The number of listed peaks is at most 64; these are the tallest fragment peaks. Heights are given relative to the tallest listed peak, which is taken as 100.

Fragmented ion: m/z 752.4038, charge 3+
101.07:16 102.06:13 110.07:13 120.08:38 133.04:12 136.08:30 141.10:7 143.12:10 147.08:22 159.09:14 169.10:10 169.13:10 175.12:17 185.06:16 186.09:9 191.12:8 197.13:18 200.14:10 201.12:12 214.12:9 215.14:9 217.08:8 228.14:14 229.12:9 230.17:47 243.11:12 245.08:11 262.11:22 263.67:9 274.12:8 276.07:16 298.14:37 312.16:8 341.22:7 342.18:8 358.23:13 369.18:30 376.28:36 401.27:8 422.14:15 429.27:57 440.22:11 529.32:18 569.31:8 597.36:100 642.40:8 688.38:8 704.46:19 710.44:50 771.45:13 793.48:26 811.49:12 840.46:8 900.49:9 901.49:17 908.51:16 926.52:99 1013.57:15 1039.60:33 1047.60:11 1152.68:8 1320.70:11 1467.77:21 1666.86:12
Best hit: [TMT6plex]-GAAPALTDILGGQVNLLC[Carbamidomethyl]DQ
Confidence: 99%
Mods: a TMT 6/10/11-plex tag on the N-terminus and carbamidomethylation on C18 | Elemental formula: C94[13C]4H164N25[15N]O32S | Intensity explained: 60% | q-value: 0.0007 | Protein: Probable extra-cytoplasmic solute receptor (H16_A0198, Q0KF71) | Position in protein: 188-207 | Protein's organism: Cupriavidus necator | Precursor neutral mass: 2254.190 Da | Specificity: one end was not made by the enzyme
Peak annotations: 147.08 y1; 262.11 y2; 422.14 y3; 358.23 b2; 429.27 b3; 597.36 b5; 710.44 b6; 811.49 b7; 926.52 b8; 1039.60 b9; 1152.68 b10; 245.08 y2-NH3; 793.48 b7-H2O; 908.51 b8-H2O; 401.27 a3; 141.10 int. AP-CO; 169.10 int. AP; 186.09 int. GQ; 197.13 int. LT-H2O; 200.14 int. QV-CO; 201.12 int. DI-CO; 214.12 int. VN; 215.14 int. LT; 217.08 int. TD; 228.14 int. QV; 229.12 int. DI; 243.11 int. GGQ; 274.12 int. LC[Carbamidomethyl]; 276.07 int. C[Carbamidomethyl]D; 341.22 int. NLL; 342.18 int. QVN; 101.07 imm(Q); 133.04 imm(C(cam)); 230.17 cleaved tag

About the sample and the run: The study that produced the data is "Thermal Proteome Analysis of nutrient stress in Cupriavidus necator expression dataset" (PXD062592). The origin of the sample is Cupriavidus necator H16. The sample: strain: H16; material: cells. The enzyme used for digestion was trypsin. Instrument of acquisition: Q Exactive. Note that fragments of known charge are reported as if singly charged.